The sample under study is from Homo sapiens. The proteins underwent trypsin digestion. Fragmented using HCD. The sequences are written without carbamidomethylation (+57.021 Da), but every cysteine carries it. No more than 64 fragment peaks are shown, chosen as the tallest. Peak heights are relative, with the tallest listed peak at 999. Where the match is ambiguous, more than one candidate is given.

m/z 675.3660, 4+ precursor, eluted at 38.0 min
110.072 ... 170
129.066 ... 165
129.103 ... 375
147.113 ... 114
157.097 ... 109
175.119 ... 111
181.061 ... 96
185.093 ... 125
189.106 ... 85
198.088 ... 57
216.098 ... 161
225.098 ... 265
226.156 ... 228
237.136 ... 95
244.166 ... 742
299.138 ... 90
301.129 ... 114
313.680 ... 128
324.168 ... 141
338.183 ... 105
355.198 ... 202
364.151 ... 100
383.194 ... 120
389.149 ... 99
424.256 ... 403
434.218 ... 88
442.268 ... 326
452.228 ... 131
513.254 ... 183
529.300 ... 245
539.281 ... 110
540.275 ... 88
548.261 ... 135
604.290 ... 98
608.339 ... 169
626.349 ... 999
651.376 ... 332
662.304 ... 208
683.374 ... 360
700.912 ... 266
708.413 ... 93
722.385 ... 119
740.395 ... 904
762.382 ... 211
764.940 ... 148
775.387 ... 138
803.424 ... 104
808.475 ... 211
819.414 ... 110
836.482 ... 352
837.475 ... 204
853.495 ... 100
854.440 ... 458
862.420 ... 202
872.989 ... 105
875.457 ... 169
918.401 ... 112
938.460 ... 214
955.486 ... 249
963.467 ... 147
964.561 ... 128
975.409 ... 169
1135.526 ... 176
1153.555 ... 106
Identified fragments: 110.072 imm(H) | 129.066 b2 | 129.103 y1-H2O | 147.113 y1 | 157.097 int PS-CO | 185.093 int PS | 198.088 int QS-H2O | 216.098 int QS | 225.098 int SH | 226.156 y2-H2O | 237.136 int HV | 244.166 y2 | 299.138 int GGPS | 313.680 y6(2+) | 324.168 int SHV | 338.183 int LSH | 383.194 int PSPT | 424.256 y4-H2O | 442.268 y4 | 452.228 int SHVQ | 513.254 b6 | 529.300 y5 | 608.339 y6-H2O | 626.349 y6 | 651.376 b13(2+) | 683.374 y7 | 700.912 b14(2+) | 722.385 y8-H2O | 740.395 y8 | 764.940 b15(2+) | 836.482 b9 | 854.440 y9 | 938.460 y10-NH3 | 955.486 y10 | 1153.555 y12-NH3
Leading candidate: GAGNGRLPLKLSHVQSQTNGGPSPTPK
How sure: firm
Modified residues: none | Calculated mass: 2697.4311 Da | Error: +1.4 ppm | Intensity explained: 70% | Bond coverage: 15 of 26 | From protein: Leucine-rich repeat and fibronectin type-III domain-containing protein 4 (LRFN4, Q6PJG9) | Protein positions: 543-569 | Measured neutral mass: 2697.435 Da